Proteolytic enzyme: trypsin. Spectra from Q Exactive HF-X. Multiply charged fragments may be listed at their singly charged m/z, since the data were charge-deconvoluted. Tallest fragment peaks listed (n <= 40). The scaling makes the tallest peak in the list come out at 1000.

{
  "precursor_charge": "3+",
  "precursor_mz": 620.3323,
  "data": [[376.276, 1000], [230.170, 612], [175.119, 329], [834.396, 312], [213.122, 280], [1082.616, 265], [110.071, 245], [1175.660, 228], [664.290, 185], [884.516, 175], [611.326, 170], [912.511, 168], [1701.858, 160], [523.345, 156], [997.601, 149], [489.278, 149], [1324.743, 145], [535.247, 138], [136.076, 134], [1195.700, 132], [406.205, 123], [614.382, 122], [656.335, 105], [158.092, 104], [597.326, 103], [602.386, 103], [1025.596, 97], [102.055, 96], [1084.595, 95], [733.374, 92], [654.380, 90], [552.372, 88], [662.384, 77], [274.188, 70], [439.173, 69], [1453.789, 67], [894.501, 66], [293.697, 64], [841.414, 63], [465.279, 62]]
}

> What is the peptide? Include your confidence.
[+229.1629]-RVEGPGSLGLEESGSR - high

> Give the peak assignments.
102.055 = Imm-E, 158.092 = y1-NH3, 175.119 = y1, 230.170 = intact tag, 406.205 = y4, 535.247 = y5, 614.382 = b3, 654.380 = b4-NH3, 664.290 = y6, 834.396 = y8, 884.516 = a7, 894.501 = b7-H2O, 912.511 = b7, 997.601 = a8, 1025.596 = b8, 1082.616 = b9, 1195.700 = b10, 1324.743 = b11, 1453.789 = b12

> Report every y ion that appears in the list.
y1, y4, y5, y6 and y8.

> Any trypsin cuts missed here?
Missed cleavage count: 1; located after R1.

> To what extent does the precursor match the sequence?
Calc. m/z 620.3322, error +0.2 ppm.